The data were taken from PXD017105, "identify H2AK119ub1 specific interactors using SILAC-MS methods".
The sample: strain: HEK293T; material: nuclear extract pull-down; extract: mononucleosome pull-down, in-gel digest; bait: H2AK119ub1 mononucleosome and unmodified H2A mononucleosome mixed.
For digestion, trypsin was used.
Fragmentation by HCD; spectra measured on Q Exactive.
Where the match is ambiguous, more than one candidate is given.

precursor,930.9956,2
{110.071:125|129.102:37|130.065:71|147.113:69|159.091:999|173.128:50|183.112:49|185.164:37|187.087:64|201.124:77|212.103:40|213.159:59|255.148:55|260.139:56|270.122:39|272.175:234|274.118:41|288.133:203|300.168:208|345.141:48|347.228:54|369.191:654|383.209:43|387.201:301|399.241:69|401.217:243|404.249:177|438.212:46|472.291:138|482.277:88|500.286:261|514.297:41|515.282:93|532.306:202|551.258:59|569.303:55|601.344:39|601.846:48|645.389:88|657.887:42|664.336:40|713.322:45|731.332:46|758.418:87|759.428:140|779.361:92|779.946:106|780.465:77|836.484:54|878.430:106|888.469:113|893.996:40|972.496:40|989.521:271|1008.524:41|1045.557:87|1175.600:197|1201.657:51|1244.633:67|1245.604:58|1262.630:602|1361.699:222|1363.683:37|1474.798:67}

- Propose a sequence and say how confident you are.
  VTWLVSWTENIQGSIK (99%)

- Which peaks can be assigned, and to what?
  y1 = 147.113, y3 = 347.228, y4 = 404.249, y5 = 532.306, y6 = 645.389, y7 = 759.428, y8 = 888.469, y9 = 989.521, y10 = 1175.600, y11 = 1262.630, y12 = 1361.699, b2 = 201.124, b3 = 387.201, b4 = 500.286, y1-H2O = 129.102, y5-H2O = 514.297, y5-NH3 = 515.282, y9-NH3 = 972.496, y11-NH3 = 1245.604, b2-H2O = 183.112, b3-H2O = 369.191, b4-H2O = 482.277, a2 = 173.128, a4 = 472.291, internal LV-CO = 185.164, internal LV = 213.159, internal TW-CO = 260.139, internal TW-H2O = 270.122, internal WL-CO = 272.175, internal SW = 274.118, internal TW = 288.133, internal WL = 300.168, internal TEN = 345.141, internal WLV = 399.241, internal TWL = 401.217, imm W = 159.091

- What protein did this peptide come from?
  DNA topoisomerase 1 (TOP1, P11387), residues 410 to 425.

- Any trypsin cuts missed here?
  Count: 0.